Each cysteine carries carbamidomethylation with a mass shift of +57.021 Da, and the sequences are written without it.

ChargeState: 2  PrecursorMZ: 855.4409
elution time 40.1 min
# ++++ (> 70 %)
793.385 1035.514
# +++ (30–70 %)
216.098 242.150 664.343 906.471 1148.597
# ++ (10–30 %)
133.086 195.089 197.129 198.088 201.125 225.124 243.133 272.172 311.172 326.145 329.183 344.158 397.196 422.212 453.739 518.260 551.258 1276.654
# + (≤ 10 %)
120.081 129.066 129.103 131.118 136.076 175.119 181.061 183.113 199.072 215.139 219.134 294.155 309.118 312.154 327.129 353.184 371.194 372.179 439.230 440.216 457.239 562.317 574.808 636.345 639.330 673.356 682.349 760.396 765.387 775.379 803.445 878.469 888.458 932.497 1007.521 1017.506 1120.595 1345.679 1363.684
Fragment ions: 195.089 (b2) | 198.088 (int(QS-H2O)) | 201.125 (y2-H2O) | 215.139 (int(EL-CO)) | 216.098 (int(QS)) | 219.134 (y2) | 225.124 (int(EL-H2O)) | 242.150 (int(LQ)) | 243.133 (int(EL)) | 294.155 (b3) | 326.145 (int(QSQ-H2O)) | 329.183 (y3-H2O) | 344.158 (int(QSQ)) | 353.184 (int(QEL-H2O)) | 371.194 (int(QEL)) | 372.179 (int(ELE)) | 397.196 (b7++) | 422.212 (b4) | 453.739 (b8++) | 457.239 (int(LQSQ)) | 518.260 (b9++) | 551.258 (b5) | 636.345 (a6) | 664.343 (b6) | 682.349 (b12++) | 765.387 (a7) | 775.379 (b7-H2O) | 793.385 (b7) | 878.469 (a8) | 888.458 (b8-H2O) | 906.471 (b8) | 1007.521 (a9) | 1017.506 (b9-H2O) | 1035.514 (b9) | 1120.595 (a10) | 1148.597 (b10) | 1276.654 (b11) | 1345.679 (b12-H2O) | 1363.684 (b12)
Peptide: HGVQELEIELQSQLS 99%
Mods: none
Calculated mass: 1708.8632 Da
Precursor error: +2.4 ppm
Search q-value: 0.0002
Species: Homo sapiens
Stretches of unproven order: H1-G2, L14-S15

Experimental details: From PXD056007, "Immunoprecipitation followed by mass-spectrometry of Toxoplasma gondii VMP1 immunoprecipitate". Sample origin: Toxoplasma gondii RH. Sample details: strain: RH TIR1; material: tachyzoites grown in human foreskin fibroblasts; genotype: parental (RHTIR1); treatment: no auxin (IAA); time: 48 h post-infection; extract: anti-HA immunoprecipitate. Digestion protease: trypsin. Fragmentation was carried out by HCD, with Q Exactive HF as the instrument.